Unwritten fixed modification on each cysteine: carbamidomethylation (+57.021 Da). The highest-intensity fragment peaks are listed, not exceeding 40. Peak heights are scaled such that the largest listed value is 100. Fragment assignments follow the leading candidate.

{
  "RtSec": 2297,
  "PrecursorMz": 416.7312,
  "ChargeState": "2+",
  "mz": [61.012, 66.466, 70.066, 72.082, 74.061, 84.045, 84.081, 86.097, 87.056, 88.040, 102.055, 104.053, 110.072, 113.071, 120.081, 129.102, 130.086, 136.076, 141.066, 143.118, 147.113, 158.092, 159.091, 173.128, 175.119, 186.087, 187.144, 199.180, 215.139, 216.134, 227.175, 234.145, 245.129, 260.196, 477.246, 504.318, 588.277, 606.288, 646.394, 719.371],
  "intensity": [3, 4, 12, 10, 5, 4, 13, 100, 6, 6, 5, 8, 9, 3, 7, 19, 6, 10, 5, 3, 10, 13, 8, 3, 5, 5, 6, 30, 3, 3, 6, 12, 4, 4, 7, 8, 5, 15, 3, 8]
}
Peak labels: 147.113 -> y1 +K, 234.145 -> y2 +S, 477.246 -> y4 +GW, 606.288 -> y5 +E, 719.371 -> y6 +L, 227.175 -> b2 +LL, 129.102 -> y1-18, 130.086 -> y1-17, 216.134 -> y2-18, 588.277 -> y5-18, 199.180 -> a2, 84.045 -> E-18 immonium, 84.081 -> K-17 immonium, 86.097 -> L/I immonium, 102.055 -> E immonium, 159.091 -> W immonium
Proposed sequence: LLEGWSK
ID confidence: 99%
Modifications: none
Elemental formula: C39H61N9O11
Calculated monoisotopic mass: 831.4491 Da
Mass error: -1.4 ppm
Matched intensity: 63%
Backbone bonds with an ion: 5 of 6
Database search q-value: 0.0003
Precursor neutral mass: 831.448 Da
Residues whose order the peaks leave open: G4-W5

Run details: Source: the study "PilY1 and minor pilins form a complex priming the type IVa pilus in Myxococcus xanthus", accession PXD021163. The analysed material came from Myxococcus xanthus DK 1622. Conditions of this sample: strain: DK1622 derivative. Proteins were digested with trypsin. Source instrument: Q Exactive.